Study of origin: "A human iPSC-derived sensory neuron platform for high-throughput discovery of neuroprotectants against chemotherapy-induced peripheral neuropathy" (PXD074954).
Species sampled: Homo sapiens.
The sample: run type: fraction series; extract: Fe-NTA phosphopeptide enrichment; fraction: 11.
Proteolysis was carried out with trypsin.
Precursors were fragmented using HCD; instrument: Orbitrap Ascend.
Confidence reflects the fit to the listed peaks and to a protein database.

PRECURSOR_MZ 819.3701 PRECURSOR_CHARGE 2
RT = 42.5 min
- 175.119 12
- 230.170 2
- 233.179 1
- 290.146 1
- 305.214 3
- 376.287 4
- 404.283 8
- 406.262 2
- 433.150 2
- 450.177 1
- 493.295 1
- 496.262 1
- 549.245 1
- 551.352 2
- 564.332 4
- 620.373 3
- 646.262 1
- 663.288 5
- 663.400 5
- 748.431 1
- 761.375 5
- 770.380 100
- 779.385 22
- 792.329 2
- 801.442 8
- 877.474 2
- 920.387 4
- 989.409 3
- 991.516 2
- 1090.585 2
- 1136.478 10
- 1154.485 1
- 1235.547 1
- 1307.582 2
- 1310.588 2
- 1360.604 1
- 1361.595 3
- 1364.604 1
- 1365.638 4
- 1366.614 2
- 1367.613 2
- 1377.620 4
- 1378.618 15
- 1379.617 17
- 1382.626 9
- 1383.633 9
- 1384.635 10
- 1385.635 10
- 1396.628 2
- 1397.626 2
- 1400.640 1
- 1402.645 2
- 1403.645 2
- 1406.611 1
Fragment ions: 770.380 [precursor-H3PO4++] | 175.119 [y1] | 1136.478 [y9-H3PO4] | 404.283 [b1] | 663.288 [y5] | 1365.638 [b9-H3PO4] | 920.387 [y7] | 376.287 [a1] | 305.214 [whole tag] | 989.409 [y8-H3PO4] | 620.373 [b3-H3PO4] | 551.352 [b2] | 877.474 [b5-H3PO4] | 433.150 [y3-NH3] | 1090.585 [b7-H3PO4] | 991.516 [b6-H3PO4] | 792.329 [y6] | 549.245 [y4] | 450.177 [y3] | 748.431 [b4-H3PO4] | 646.262 [y5-NH3] | 290.146 [y2]
Candidates, best first:
1. [TMTpro]-VFS[Phospho]QENVC[Carbamidomethyl]DR [firm]
Modified residues: a TMTpro tag on the N-terminus, phosphorylation on S3 and carbamidomethylation on C8; Formula: C59[13C]7H106N17[15N]2O25PS; Precursor mass error: +0.9 ppm; Matched intensity: 54%; Cleavages seen: 9 of 9; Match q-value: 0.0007; Taxon: Homo sapiens